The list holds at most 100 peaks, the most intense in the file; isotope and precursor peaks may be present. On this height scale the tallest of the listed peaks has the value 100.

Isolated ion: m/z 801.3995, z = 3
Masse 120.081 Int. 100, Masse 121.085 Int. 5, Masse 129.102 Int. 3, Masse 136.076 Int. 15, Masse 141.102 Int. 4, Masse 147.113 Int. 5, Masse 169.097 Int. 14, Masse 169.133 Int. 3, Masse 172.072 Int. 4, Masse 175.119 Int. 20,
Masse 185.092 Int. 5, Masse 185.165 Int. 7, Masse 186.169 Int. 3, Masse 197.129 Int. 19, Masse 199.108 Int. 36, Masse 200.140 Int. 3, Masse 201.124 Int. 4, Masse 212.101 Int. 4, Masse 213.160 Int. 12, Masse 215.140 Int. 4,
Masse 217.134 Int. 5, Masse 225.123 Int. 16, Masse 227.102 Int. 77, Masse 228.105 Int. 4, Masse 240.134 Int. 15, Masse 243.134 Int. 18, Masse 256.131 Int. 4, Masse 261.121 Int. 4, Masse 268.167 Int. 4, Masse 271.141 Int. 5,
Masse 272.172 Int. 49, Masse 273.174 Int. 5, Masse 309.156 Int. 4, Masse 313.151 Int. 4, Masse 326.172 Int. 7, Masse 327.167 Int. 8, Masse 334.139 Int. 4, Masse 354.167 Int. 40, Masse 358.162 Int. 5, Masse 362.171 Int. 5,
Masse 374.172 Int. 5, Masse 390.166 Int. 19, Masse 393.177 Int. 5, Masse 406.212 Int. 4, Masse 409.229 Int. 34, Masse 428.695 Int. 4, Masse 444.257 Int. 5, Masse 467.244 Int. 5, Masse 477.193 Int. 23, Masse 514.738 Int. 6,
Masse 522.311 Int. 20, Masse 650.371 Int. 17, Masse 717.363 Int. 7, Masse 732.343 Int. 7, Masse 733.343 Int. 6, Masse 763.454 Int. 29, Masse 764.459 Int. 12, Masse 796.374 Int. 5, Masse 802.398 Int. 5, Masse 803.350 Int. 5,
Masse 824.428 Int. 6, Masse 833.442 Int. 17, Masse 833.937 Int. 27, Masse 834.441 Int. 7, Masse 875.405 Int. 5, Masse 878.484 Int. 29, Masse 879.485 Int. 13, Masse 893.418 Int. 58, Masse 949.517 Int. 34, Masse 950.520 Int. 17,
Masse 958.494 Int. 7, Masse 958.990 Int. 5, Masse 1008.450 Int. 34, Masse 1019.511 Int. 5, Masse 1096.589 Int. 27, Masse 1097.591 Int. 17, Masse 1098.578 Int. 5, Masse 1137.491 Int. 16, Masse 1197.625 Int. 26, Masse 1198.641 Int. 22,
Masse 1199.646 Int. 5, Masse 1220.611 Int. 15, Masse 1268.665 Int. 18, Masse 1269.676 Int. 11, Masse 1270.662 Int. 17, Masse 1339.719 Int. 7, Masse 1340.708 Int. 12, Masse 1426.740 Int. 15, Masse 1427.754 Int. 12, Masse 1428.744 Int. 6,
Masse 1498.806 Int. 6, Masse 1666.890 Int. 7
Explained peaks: 175.119 [y1]; 272.172 [y2]; 409.229 [y3]; 522.311 [y4]; 650.371 [y5]; 763.454 [y6]; 878.484 [y7]; 949.517 [y8]; 1096.589 [y9]; 1197.625 [y10]; 1268.665 [y11]; 1339.719 [y12]; 1426.740 [y13]; 833.442 [y16++]; 958.494 [y18++]; 261.121 [b2]; 824.428 [y16-H2O++]; 141.102 [internal PA-CO]; 169.097 [internal PA]; 185.092 [internal SP]; 199.108 [internal PE-CO]; 227.102 [internal PE]; 240.134 [internal PAA]; 256.131 [internal SPA]; 327.167 [internal SPAA]; 334.139 [internal FAD]; 374.172 [internal FPE]; 390.166 [internal PEY]; 477.193 [internal PEYS]; 120.081 [imm F]; 136.076 [imm Y]; 121.085 [imm F isotope]; 228.105 [internal PE isotope]; 273.174 [y2 isotope]; 764.459 [y6 isotope]; 833.937 [y16++ isotope]; 834.441 [y16++ 2nd isotope]; 879.485 [y7 isotope]; 950.520 [y8 isotope]; 958.990 [y18++ isotope]; 1097.591 [y9 isotope]; 1098.578 [y9 2nd isotope]; 1198.641 [y10 isotope]; 1199.646 [y10 2nd isotope]; 1269.676 [y11 isotope]; 1427.754 [y13 isotope]; 1428.744 [y13 2nd isotope]
Assignment: (ac)-AFPEYSPAASAATFADLQIHPR
ID confidence: very strong
Elemental formula: C110H160N28O33 | Monoisotopic mass: 2401.1703 Da | Share of listed intensity explained: 67% | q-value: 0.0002 | Protein match: ATP-dependent RNA helicase DeaD (deaD, P9WH05) | Protein positions: 2-23 | Observed mass: 2401.177 Da | Order taken from the database: A1-F2, P3-E4, Y5-S6, P7-A9

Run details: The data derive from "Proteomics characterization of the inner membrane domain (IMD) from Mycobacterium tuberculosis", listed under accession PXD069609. The sample is from Mycobacterium tuberculosis TBR27. Experimental condition: material: inner membrane domain fraction; medium: Middlebrook 7H9 with OADC. Digestion: trypsin. Instrument used: Q Exactive.